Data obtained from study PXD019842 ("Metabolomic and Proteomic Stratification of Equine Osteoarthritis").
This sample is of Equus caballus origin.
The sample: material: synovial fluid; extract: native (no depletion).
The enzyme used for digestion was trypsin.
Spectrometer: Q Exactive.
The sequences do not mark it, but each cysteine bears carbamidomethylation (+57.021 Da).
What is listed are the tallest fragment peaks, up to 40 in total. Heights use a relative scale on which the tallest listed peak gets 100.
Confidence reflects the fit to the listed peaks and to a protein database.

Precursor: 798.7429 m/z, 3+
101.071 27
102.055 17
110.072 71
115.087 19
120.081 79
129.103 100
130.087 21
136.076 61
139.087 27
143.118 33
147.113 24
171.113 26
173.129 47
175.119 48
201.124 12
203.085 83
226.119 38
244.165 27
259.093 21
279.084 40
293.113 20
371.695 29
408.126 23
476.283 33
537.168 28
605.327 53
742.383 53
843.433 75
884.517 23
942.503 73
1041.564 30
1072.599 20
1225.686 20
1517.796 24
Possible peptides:
1. M(ox)MEEIVKYEALVVTHESTIR - likely, 65%
2. MM(ox)EEIVKYEALVVTHESTIR - unlikely, 30%
Source protein: Fibrinogen gamma chain (FGG, F6W2Y1) | Position in protein: 115-134 | Species: Equus caballus | Precursor neutral mass: 2393.207 Da
Peaks accounted for, assuming the first: immonium E 102.06, immonium H 110.07, immonium Y 136.08, int. VT-28 173.13, y1 175.12, int. VT 201.12, int. EE 259.09, b2 279.08, int. YE 293.11, y6^2 371.70, b3 408.13, y4 476.28, b4 537.17, y5 605.33, y6 742.38, y7 843.43, y8 942.50, y9 1041.56, y11 1225.69, y13 1517.80